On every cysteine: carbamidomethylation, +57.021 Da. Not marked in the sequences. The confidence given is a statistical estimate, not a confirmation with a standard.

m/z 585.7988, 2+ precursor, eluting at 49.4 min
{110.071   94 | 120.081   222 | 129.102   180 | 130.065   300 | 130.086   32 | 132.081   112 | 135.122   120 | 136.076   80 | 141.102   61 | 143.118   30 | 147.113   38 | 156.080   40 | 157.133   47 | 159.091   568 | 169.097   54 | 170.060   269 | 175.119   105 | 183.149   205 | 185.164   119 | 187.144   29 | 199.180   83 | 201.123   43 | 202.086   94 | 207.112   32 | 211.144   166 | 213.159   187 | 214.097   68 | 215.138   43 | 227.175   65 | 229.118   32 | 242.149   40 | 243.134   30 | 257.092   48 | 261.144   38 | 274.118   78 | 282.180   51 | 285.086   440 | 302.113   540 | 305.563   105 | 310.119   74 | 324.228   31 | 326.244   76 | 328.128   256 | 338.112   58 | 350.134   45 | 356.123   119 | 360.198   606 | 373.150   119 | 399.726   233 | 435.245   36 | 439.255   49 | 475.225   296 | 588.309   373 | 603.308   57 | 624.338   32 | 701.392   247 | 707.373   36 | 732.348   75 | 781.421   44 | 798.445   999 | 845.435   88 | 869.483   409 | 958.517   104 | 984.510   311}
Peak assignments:
175.119 y1
360.198 y4
475.225 y5
588.309 y6
701.392 y7
798.445 y8
399.726 y8++
869.483 y9
435.245 y9++
984.510 y10
302.113 b2
373.150 b3
781.421 y8-NH3
274.118 a2
141.102 AP-CO internal
169.097 AP internal
183.149 PL-CO internal
199.180 LL-CO internal
201.123 LD-CO internal
211.144 PL internal
227.175 LL internal
229.118 LD internal
282.180 APL internal
324.228 PLL internal
439.255 PLLD internal
159.091 imm(W)
Sequences that fit:
1) WDAPLLDGGAR, 99%
Formula: C52H79N15O16; Calculated monoisotopic mass: 1169.5829 Da; Explained intensity: 60%; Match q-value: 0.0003; Source protein: Titin (Ttn, A2ASS6); Protein positions: 30258-30268; Species: Mus musculus; Neutral mass: 1169.583 Da; Peptide ends: one end was not made by the enzyme

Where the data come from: Sample origin: Mus musculus. Experimental condition: treatment: pulsed SILAC heavy lysine diet. The proteins were cleaved with trypsin. Note that fragmentation was by HCD.